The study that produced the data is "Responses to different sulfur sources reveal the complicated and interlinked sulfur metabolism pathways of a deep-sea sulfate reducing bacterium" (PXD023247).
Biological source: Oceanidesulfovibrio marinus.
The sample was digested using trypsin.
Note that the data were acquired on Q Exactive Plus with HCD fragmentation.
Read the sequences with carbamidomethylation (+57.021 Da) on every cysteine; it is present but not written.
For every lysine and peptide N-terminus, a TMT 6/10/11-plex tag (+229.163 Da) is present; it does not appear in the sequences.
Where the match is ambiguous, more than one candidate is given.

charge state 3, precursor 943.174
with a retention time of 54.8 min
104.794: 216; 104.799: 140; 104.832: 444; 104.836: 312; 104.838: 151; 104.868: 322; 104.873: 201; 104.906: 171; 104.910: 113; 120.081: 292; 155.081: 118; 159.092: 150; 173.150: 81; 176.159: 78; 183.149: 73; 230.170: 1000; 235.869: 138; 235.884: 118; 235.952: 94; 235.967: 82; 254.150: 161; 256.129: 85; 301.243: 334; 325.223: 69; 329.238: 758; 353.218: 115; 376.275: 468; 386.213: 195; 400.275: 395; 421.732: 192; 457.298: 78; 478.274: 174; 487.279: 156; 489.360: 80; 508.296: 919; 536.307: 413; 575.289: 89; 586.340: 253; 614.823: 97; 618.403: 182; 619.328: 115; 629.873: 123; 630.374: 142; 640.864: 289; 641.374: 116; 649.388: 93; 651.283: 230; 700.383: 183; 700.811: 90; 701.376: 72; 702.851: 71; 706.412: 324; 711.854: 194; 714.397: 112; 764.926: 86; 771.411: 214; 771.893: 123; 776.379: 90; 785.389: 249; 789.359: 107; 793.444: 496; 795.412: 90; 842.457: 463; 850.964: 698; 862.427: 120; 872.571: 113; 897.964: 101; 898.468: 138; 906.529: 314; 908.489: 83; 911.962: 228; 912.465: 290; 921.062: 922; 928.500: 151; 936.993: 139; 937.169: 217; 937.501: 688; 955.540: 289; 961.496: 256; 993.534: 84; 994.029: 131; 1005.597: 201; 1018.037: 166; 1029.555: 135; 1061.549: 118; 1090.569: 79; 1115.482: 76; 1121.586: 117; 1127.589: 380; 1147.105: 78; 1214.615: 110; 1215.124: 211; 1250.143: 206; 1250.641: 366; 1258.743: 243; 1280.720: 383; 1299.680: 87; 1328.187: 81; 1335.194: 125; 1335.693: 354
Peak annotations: -
Interpretation: unassigned